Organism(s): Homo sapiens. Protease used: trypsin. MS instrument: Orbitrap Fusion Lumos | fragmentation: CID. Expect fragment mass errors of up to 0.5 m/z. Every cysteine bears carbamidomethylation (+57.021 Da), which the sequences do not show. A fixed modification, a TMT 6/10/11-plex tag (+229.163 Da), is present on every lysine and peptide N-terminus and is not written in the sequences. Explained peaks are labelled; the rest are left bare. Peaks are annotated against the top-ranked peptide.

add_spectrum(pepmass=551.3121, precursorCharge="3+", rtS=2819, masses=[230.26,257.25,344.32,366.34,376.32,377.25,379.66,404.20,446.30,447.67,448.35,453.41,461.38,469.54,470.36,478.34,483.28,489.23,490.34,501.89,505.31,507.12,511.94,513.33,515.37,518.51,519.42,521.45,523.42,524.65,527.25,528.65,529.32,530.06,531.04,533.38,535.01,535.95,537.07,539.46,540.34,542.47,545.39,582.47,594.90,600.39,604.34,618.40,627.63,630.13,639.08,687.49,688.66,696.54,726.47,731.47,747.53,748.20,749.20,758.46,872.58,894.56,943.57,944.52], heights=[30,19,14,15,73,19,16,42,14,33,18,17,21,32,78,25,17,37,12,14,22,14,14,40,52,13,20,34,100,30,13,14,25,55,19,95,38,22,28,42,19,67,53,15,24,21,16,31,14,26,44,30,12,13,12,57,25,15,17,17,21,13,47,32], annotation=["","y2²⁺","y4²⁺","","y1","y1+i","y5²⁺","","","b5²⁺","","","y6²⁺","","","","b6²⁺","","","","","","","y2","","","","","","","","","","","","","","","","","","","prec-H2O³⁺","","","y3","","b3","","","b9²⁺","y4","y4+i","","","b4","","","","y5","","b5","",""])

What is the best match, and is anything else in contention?
YPQIYASSHK
Chance of being right: 0.99
Alternatives: none

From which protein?
ATPase family AAA domain-containing protein 2B (ATAD2B, Q9ULI0), residues 629 to 638.